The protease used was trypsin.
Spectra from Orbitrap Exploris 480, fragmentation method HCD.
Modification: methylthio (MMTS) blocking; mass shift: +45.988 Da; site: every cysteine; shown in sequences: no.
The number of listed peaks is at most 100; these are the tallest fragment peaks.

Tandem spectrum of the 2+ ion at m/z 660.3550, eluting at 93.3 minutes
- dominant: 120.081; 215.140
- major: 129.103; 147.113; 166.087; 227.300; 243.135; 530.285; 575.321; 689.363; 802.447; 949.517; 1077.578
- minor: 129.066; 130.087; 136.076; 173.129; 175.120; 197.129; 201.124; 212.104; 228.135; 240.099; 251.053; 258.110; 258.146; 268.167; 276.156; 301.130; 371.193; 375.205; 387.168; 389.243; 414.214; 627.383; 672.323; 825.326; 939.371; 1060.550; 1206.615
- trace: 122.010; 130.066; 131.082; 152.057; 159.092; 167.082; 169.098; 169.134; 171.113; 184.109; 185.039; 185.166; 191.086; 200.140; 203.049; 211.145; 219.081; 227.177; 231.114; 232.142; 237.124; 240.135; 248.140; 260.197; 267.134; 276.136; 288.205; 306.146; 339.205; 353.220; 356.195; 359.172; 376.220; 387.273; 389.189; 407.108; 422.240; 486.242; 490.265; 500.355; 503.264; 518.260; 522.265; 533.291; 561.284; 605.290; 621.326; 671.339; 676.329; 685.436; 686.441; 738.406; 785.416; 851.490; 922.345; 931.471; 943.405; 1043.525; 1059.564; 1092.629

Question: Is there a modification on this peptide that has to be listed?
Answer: No.

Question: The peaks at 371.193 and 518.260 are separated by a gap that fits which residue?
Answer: Gap 147.067: phenylalanine (F), residue mass 147.068.

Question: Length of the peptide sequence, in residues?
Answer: 10 amino acid residues.

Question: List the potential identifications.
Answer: IEQFINWIEK
Certainty: 0.99
Close rivals: none found

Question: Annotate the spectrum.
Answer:
mz,ion
120.081,immonium F
129.103,y1-H2O
130.087,y1-NH3
147.113,y1
159.092,immonium W
200.140,internal IN-CO
215.140,a2
228.135,internal IN
240.099,internal EQ-H2O
243.135,b2
248.140,internal QF-CO
258.110,internal EQ
258.146,y2-H2O
276.136,internal QF
276.156,y2
301.130,internal NW
371.193,b3
375.205,internal FIN
389.243,y3
414.214,internal INW
490.265,a4
503.264,internal QFIN
518.260,b4
530.285,y8-H2O++
561.284,internal FINW
575.321,y4
689.363,y5
785.416,y6-NH3
802.447,y6
931.471,b7
949.517,y7
1059.564,y8-H2O
1060.550,y8-NH3
1077.578,y8
1206.615,y9